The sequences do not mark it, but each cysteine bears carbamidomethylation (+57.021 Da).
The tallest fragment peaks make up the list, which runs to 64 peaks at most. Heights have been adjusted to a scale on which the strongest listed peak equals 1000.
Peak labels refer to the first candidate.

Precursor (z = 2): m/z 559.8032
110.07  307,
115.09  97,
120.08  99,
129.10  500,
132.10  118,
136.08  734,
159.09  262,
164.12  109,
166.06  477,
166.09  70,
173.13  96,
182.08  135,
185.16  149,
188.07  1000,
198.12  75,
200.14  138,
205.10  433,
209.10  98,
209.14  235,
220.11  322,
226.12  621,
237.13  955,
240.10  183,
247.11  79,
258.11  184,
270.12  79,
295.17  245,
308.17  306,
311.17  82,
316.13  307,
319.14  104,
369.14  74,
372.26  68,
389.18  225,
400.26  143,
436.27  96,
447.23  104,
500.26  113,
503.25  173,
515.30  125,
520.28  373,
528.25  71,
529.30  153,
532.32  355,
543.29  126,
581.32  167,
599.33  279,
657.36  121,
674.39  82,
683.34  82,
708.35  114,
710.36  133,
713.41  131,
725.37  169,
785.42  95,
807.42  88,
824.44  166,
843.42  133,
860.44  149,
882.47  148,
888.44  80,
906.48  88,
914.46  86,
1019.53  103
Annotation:
m/z 237.13: b2
m/z 136.08: Imm-Y
m/z 520.28: y4
m/z 110.07: Imm-H
m/z 308.17: b3
m/z 599.33: b5
m/z 295.17: y2
m/z 209.14: a2
m/z 389.18: internal YPQ
m/z 503.25: y4-NH3
m/z 581.32: b5-H2O
m/z 824.44: b7
m/z 882.47: y7
m/z 132.10: y1
m/z 500.26: internal HAKY
m/z 1019.53: y8
m/z 436.27: b4
m/z 807.42: b7-NH3
m/z 683.34: y5
Leading candidate: VHAKYPQYL 0.99
Theoretical neutral mass: 1117.5920 Da
Error: -0.2 ppm
Explained intensity: 37%
Backbone bonds with an ion: 7 of 8
From protein: Adenosylhomocysteinase (ahcy-1, P27604)
Protein positions: 141-149
Protein's organism: Caenorhabditis elegans
Precursor neutral mass: 1117.592 Da

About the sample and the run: Sample: Caenorhabditis elegans. The sample: strain: syp-4::ha(ie29); gfp::cosa-1(meIs8); genotype: HA-tagged SYP-4, GFP-tagged COSA-1; material: meiotic nuclei from germline; time: young adult (48 hours after L1); medium: peptone-enriched nematode growth medium with E. coli OP50; treatment: bait: anti-HA antibody (SYP-4::HA); extract: anti-HA immunoprecipitation, in-gel digestion. The digest was prepared with chymotrypsin.